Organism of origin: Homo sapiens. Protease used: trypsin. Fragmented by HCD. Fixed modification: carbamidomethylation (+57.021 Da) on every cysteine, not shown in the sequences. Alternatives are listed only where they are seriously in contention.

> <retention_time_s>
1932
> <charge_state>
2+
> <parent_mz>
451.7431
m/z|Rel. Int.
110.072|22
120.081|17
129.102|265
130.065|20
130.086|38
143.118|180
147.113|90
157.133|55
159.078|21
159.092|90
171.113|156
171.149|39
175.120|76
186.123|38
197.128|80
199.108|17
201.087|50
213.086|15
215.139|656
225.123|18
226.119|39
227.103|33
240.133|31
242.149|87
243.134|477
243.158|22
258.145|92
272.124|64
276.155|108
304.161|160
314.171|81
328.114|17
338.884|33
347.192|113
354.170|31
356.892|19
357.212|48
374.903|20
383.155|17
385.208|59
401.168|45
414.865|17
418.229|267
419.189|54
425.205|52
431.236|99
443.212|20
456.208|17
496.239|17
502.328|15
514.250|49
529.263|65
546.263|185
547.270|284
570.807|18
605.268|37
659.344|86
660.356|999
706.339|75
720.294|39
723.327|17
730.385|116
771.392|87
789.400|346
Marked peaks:
- 147.11: y1 +K
- 276.16: y2 +Q[+0.9840]
- 347.19: y3 +A
- 418.23: y4 +A
- 547.27: y5 +E
- 660.36: y6 +L
- 789.40: y7 +E
- 243.13: b2 +LE
- 129.10: y1-H2O
- 130.09: y1-NH3
- 258.15: y2-H2O
- 529.26: y5-H2O
- 771.39: y7-H2O
- 225.12: b2-H2O
- 215.14: a2
- 201.09: int. EA
- 272.12: int. EAA
- 314.17: int. LEA
- 385.21: int. LEAA
- 401.17: int. EAAQ[+0.9840]
- 443.21: int. ELEA
Interpretation: LELEAAQ[+0.9840]K
Estimated confidence: 0.99
Could also be: nothing close
PTMs: deamidation on Q7
Calculated monoisotopic mass: 901.4757 Da
Precursor mass error: -4.4 ppm
Cleavages seen: 7 of 7
Source protein: Importin subunit beta-1 (KPNB1, Q14974)
Protein positions: 16-23
Observed mass: 901.472 Da
Residues the ladder does not order: none